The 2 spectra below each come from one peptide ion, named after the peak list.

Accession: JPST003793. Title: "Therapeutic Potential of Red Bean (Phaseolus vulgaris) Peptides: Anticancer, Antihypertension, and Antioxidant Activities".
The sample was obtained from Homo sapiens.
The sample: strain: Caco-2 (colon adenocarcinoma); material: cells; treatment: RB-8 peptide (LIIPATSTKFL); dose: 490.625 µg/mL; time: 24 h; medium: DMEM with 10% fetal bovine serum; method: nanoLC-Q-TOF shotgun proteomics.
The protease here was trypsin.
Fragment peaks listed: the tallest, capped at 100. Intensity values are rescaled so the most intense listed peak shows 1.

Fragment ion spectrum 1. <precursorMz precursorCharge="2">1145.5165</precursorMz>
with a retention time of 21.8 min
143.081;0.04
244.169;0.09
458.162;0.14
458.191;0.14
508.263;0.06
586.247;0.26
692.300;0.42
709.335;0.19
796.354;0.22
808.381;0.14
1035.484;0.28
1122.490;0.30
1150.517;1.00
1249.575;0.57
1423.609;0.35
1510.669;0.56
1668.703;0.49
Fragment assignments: 244.169 y2 +PK | 808.381 y7 | 1150.517 y10 +PC[+71.0371]A | 1249.575 y11 +V | 1423.609 y12 +C[+71.0371] | 1510.669 y13 +S | 1668.703 y15 +SA | 143.081 b2 +AA | 709.335 b7 | 692.300 b7-NH3 | 1122.490 b11-H2O
What it could be:
1. AAANFFSASC[+71.0371]VPC[+71.0371]ADQSSFPK, fairly confident
Neutral mass: 2289.018 Da

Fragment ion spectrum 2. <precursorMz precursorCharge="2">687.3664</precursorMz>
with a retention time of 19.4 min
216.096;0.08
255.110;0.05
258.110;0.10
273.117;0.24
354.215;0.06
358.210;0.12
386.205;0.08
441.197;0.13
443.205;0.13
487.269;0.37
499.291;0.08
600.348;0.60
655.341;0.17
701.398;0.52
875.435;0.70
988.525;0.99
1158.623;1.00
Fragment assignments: 487.269 y5 | 600.348 y6 +I | 701.398 y7 +T | 875.435 y8 +C[+71.0371] | 988.525 y9 +I | 1158.623 y11 +GI | 216.096 b2 +NT | 273.117 b3 +G | 386.205 b4 +I | 499.291 b5 +I | 255.110 b3-H2O | 358.210 a4
What it could be:
1. NTGIIC[+71.0371]TIGPASR, fairly confident
Neutral mass: 1372.718 Da